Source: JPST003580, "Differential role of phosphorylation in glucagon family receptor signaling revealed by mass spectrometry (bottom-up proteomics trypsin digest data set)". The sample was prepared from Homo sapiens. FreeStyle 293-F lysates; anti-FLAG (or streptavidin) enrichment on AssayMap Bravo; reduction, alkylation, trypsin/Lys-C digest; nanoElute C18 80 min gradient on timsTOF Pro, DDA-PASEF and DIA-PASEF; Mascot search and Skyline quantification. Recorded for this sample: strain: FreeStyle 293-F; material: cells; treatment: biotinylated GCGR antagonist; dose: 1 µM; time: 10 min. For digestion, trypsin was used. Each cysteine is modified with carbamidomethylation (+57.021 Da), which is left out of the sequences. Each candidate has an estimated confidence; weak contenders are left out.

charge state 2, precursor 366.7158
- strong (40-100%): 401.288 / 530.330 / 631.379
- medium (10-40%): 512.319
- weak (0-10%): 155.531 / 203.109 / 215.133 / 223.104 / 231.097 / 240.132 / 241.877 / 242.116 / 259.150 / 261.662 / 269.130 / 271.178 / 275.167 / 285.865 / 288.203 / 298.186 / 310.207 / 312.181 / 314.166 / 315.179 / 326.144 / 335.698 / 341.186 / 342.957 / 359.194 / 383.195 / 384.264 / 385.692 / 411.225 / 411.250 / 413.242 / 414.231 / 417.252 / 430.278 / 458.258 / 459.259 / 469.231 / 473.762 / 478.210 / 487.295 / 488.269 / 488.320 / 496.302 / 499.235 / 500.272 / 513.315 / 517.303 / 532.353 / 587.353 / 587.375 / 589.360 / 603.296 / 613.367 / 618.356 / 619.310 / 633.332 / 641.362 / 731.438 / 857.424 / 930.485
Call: TTVVGQK, 55%
Measured neutral mass: 731.417 Da
Fragment assignments: 275.167 y2, 414.231 y4-17, 458.258 b5, 530.330 y5, 613.367 y6-18, 631.379 y6